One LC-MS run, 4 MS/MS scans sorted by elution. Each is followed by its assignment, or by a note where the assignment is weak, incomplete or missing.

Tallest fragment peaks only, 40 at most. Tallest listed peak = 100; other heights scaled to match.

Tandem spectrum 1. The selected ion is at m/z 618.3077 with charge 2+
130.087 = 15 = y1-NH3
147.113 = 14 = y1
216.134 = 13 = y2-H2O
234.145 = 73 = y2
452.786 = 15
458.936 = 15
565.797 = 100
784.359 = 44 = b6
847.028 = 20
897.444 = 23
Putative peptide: [Acetyl]-M[Oxidation]TLHKDAFSK
Conf.: more likely than not
Precursor neutral mass: 1234.601 Da

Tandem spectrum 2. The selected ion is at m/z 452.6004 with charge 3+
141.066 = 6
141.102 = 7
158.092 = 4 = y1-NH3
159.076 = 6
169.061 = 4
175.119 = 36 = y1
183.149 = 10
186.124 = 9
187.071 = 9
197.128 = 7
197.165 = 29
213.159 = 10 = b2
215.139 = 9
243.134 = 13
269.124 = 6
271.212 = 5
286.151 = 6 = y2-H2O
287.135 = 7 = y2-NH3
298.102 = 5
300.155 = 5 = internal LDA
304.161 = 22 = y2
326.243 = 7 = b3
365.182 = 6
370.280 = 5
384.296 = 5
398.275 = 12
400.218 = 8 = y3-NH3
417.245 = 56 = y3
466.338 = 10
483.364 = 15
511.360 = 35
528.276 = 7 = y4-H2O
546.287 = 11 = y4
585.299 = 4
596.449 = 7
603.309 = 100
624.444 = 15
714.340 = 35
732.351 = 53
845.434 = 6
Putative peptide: VILDAVAKELER
Conf.: highly likely
Precursor mass error: -1.9 ppm; Cleavages seen: 6 of 11; Protein: SWI/SNF-related matrix-associated actin-dependent regulator of chromatin subfamily A-like protein 1 (Smarcal1, Q8BJL0); Precursor neutral mass: 1354.779 Da

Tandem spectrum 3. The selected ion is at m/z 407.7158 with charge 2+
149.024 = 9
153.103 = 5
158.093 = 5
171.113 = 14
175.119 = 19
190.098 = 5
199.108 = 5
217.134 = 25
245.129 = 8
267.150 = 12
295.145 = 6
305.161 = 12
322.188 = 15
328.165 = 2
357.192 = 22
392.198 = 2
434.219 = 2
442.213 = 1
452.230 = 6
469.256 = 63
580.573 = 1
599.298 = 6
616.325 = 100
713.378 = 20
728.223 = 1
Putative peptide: unidentified
Precursor neutral mass: 813.417 Da

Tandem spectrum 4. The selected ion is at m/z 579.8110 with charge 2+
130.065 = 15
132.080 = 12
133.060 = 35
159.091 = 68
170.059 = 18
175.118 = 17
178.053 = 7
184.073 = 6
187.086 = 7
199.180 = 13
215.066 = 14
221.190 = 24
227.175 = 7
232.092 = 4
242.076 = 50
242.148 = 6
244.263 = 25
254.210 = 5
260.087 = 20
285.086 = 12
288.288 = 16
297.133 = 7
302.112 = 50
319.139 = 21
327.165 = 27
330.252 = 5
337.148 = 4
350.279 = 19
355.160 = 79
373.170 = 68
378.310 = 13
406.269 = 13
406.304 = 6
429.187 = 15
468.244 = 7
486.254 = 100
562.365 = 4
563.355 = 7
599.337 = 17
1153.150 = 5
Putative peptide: no confident match
Precursor neutral mass: 1157.607 Da

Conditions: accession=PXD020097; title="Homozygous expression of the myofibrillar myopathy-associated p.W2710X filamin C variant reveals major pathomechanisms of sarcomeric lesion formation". organism=Mus musculus. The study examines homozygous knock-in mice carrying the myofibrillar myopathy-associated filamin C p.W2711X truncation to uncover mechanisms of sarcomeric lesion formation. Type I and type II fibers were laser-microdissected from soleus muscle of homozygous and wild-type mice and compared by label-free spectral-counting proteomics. Sample conditions: material: soleus muscle fiber sarcoplasm, laser-microdissected; extract: tryptic digest. Proteins were subjected to digestion with trypsin. Data were collected on Q Exactive.